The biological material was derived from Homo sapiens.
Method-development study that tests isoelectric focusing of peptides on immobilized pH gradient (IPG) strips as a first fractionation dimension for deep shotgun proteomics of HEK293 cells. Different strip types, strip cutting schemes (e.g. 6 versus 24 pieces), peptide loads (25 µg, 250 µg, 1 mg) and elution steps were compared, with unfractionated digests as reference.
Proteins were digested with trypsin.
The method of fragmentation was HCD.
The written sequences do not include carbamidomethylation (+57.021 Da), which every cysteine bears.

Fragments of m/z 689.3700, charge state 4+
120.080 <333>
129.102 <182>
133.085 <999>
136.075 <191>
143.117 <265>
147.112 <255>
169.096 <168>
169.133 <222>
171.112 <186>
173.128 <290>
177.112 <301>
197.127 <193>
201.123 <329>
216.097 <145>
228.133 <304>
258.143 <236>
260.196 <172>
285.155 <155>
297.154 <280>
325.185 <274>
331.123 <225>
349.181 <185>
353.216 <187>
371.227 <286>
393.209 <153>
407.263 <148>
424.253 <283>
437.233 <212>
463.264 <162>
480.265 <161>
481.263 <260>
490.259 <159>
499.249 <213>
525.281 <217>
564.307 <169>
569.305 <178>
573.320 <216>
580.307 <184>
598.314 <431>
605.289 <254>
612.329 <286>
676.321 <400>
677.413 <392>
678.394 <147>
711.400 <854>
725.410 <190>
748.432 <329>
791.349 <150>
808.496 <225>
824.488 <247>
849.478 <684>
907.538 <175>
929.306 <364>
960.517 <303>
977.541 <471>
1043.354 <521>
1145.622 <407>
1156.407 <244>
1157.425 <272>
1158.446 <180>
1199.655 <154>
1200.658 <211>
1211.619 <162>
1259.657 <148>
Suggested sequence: VPAATSAIITNDGIGIN(+0.98)PAQTAGNVFLK
How sure: 0.50
Runners-up: VPAATSAIITN(+0.98)DGIGINPAQTAGNVFLK (0.25); VPAATSAIITNDGIGINPAQTAGNVFLK isolated at M+1 (0.10)
Protein match: Ubiquitin-fold modifier 1 (UFM1, P61960) | Location: 42-69 | Species: Homo sapiens | Observed mass: 2753.451 Da
Fragment ions, assuming the first:
120.080 <333> "imm F"
129.102 <182> "y1-H2O"
133.085 <999> "unknown"
136.075 <191> "unknown"
143.117 <265> "unknown"
147.112 <255> "y1"
169.096 <168> "unknown"
169.133 <222> "a2"
171.112 <186> "unknown"
173.128 <290> "unknown"
177.112 <301> "unknown"
197.127 <193> "b2"
201.123 <329> "unknown"
216.097 <145> "unknown"
228.133 <304> "internal GIG"
258.143 <236> "unknown"
260.196 <172> "y2"
285.155 <155> "unknown"
297.154 <280> "internal PAQ"
325.185 <274> "unknown"
331.123 <225> "internal TND"
349.181 <185> "unknown"
353.216 <187> "unknown"
371.227 <286> "unknown"
393.209 <153> "unknown"
407.263 <148> "y3"
424.253 <283> "unknown"
437.233 <212> "unknown"
463.264 <162> "unknown"
480.265 <161> "y9-H2O++"
481.263 <260> "unknown"
490.259 <159> "unknown"
499.249 <213> "internal PAATSA"
525.281 <217> "unknown"
564.307 <169> "y11-H2O++"
569.305 <178> "unknown"
573.320 <216> "y11++"
580.307 <184> "b7-H2O"
598.314 <431> "b7"
605.289 <254> "unknown"
612.329 <286> "unknown"
676.321 <400> "unknown"
677.413 <392> "unknown"
678.394 <147> "unknown"
711.400 <854> "b8"
725.410 <190> "unknown"
748.432 <329> "y7"
791.349 <150> "unknown"
808.496 <225> "unknown"
824.488 <247> "b9"
849.478 <684> "y8"
907.538 <175> "unknown"
929.306 <364> "unknown"
960.517 <303> "y9-NH3"
977.541 <471> "y9"
1043.354 <521> "unknown"
1145.622 <407> "y11"
1156.407 <244> "unknown"
1157.425 <272> "unknown"
1158.446 <180> "unknown"
1199.655 <154> "unknown"
1200.658 <211> "unknown"
1211.619 <162> "b13"
1259.657 <148> "unknown"